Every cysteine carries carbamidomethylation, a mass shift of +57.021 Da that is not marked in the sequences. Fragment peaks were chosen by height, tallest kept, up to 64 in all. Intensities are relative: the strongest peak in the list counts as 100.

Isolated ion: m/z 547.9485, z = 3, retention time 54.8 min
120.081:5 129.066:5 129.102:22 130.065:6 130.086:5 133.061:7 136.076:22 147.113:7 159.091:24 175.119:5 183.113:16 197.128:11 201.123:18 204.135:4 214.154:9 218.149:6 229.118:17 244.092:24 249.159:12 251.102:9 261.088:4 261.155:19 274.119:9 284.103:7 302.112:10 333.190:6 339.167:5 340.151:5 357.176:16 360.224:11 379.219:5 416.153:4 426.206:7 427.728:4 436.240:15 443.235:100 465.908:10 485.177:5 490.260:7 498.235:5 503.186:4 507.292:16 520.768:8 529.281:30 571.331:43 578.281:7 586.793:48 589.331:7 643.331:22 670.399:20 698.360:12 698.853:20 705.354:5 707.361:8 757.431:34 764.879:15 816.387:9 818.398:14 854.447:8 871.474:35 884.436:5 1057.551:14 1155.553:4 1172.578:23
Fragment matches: y1+ (175.12), y4+ (443.24), y5+ (571.33), y6+ (670.40), y7+ (757.43), y7++ (379.22), y8+ (871.47), y8++ (436.24), y9+ (1057.55), y9++ (529.28), y10+ (1172.58), y10++ (586.79), y11++ (643.33), y12++ (707.36), y13++ (764.88), b2+ (229.12), b3+ (357.18), y4-NH3+ (426.21), y8-NH3+ (854.45), y8-NH3++ (427.73), y9-NH3++ (520.77), y10-NH3+ (1155.55), y10-NH3++ (578.28), y12-H2O++ (698.36), y12-NH3++ (698.85), b3-H2O+ (339.17), b3-NH3+ (340.15), a2+ (201.12), DQ internal (244.09), DW-CO internal (274.12), DW internal (302.11), DWN internal (416.15), DWNS internal (503.19), immonium W (159.09)
Leading candidate: LDQIDWNSVKPNGR (prob. 0.99)
Modified residues: none
Molecular formula: C71H112N22O23
Backbone bonds with an ion: 11 of 13
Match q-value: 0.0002
Neutral mass: 1640.824 Da

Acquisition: The sample was sourced from Segatella baroniae B14. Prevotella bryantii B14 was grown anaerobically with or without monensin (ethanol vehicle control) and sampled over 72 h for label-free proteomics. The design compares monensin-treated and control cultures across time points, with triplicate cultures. Experimental condition: strain: B14; material: cells; medium: M2-B. Digestion protease: trypsin. The instrument was Q Exactive HF, and the fragmentation method was HCD.